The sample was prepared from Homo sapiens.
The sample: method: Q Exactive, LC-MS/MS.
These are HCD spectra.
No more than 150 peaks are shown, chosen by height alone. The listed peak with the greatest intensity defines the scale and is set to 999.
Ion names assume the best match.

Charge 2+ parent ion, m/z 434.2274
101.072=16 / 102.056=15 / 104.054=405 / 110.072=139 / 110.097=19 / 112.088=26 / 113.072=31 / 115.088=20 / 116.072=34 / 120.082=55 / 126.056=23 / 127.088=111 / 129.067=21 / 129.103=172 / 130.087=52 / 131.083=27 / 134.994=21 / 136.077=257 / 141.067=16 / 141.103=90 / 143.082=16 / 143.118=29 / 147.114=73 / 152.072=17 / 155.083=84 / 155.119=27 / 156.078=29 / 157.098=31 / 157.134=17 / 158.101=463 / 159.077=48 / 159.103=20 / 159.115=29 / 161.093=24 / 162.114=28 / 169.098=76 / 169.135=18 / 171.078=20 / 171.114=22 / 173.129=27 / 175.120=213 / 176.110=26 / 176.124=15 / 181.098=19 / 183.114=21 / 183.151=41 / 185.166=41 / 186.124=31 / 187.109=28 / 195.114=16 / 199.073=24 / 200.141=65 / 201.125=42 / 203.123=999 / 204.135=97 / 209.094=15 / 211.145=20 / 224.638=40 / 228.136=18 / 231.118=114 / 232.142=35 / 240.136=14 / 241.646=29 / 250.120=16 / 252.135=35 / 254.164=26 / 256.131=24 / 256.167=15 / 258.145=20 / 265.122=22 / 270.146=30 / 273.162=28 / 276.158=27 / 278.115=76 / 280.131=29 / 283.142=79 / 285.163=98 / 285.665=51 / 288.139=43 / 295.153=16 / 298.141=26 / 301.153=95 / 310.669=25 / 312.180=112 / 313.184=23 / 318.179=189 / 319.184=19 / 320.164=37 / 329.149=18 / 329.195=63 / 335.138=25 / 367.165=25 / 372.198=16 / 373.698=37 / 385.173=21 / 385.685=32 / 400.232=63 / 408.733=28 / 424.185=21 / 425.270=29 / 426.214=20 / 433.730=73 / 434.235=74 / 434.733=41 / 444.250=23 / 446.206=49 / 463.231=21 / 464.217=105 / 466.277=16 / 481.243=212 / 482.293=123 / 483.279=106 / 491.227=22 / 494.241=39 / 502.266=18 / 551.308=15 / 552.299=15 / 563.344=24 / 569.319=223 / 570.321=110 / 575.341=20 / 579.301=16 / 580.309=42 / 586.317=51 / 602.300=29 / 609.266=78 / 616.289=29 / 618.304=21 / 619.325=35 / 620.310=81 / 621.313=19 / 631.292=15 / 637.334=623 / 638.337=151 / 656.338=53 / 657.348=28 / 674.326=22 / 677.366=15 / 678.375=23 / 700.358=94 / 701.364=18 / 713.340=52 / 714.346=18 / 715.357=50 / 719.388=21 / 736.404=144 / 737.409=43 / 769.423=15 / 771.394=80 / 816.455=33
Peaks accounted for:
203.12	a2
637.33	y6
104.05	imm M
136.08	imm Y
481.24	y4
318.18	y3
129.10	y1-H2O
638.34	y6 isotope
736.40	y7
231.12	b2
464.22	y4-NH3
204.14	y2
301.15	y3-NH3
620.31	y6-NH3
278.12	internal YN
147.11	y1
130.09	y1-NH3
737.41	y7 isotope
288.14	b3
580.31	y5
320.16	internal GVY
157.10	internal VG
186.12	y2-H2O
187.11	y2-NH3
335.14	internal YNG
463.23	y4-H2O
319.18	y3 isotope
621.31	y6-NH3 isotope
250.12	internal YN-CO
256.17	internal VGV
Sequence: MVGVYNGK (prob. 99%)
PTMs: none
Chemical formula: C38H62N10O11S
Monoisotopic mass: 866.4320 Da
Error: +9.5 ppm
Bond coverage: 7 of 7
Precursor neutral mass: 866.440 Da
Order not shown by the fragments: none